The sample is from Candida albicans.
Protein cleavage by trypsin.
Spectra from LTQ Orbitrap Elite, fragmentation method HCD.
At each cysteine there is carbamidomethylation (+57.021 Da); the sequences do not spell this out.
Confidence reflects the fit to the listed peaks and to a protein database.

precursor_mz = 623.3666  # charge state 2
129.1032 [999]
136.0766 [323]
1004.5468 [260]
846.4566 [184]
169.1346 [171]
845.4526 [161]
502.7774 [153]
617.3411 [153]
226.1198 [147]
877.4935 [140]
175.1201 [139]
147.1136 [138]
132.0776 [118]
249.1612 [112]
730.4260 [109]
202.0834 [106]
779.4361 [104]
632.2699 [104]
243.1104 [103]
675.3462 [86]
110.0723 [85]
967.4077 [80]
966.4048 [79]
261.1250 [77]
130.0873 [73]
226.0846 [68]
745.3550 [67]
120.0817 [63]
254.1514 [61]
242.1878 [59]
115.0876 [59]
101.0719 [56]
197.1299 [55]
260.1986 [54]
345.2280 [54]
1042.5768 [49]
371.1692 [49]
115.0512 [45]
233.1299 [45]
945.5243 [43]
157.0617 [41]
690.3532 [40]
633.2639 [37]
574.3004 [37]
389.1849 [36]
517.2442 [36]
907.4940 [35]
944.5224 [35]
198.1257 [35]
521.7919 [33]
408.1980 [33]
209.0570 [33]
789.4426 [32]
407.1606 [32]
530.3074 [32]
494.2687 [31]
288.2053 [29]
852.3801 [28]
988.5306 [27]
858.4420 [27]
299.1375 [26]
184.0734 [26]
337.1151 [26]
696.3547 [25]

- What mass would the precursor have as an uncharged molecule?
  (m/z − 1.00728) × 2 = 1244.719 Da.

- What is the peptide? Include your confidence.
  LKPQYQDIIK (prob. 0.99)

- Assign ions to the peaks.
  129.10 = y1-H2O+, 136.08 = imm. Y, 1004.55 = y8+, 502.78 = y8++, 147.11 = y1+, 779.44 = y6+, 632.27 = internal-PQYQD, 130.09 = y1-NH3+, 745.36 = internal-PQYQDI, 242.19 = b2+, 101.07 = imm. Q, 260.20 = y2+, 389.18 = internal-PQY, 517.24 = internal-PQYQ, 907.49 = y7+, 407.16 = internal-YQD, 494.27 = y8-NH3++

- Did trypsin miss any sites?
  The peptide contains none.

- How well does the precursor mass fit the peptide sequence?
  Referenced to the computed m/z of 623.3637, the error is +4.6 ppm.

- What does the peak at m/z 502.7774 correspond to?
  m/z 502.7774 is labelled y8++, which refers to the last 8 residues (PQYQDIIK), charge 2+.